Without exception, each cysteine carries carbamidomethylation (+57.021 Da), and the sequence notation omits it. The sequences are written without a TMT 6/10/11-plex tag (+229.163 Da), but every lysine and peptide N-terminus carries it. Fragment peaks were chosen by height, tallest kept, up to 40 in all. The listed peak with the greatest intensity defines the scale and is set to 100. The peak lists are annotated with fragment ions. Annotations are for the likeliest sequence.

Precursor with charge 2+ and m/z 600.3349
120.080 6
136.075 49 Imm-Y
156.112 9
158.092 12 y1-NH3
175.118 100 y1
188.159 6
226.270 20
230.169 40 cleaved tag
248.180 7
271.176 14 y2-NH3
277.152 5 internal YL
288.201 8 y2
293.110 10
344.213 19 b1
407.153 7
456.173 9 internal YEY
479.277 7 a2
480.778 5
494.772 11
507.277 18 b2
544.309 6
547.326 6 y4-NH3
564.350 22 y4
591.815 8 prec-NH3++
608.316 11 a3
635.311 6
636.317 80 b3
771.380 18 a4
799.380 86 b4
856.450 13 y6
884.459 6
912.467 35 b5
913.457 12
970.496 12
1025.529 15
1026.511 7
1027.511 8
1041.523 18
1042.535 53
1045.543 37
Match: NYEYLIR (0.99)
PTMs: only the fixed ones | Elemental formula: C53[13C]4H87N12[15N]O15 | Monoisotopic mass: 1198.6549 Da | Precursor error: +0.3 ppm | Cleavages seen: 6 of 6 | From protein: Ribosome quality control complex subunit TCF25 (TCF25, Q9BQ70) | Location: 395-401 | Measured neutral mass: 1198.655 Da | Residues the ladder does not order: none

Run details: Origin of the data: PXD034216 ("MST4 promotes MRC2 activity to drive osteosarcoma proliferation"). In terms of species, the sample is from Homo sapiens. Sample conditions: strain: SaOS-2; material: osteosarcoma cells; tmt mix: MST4 overexpression and empty vector control, three replicates each. Digested with trypsin. Instrument: Orbitrap Fusion, HCD.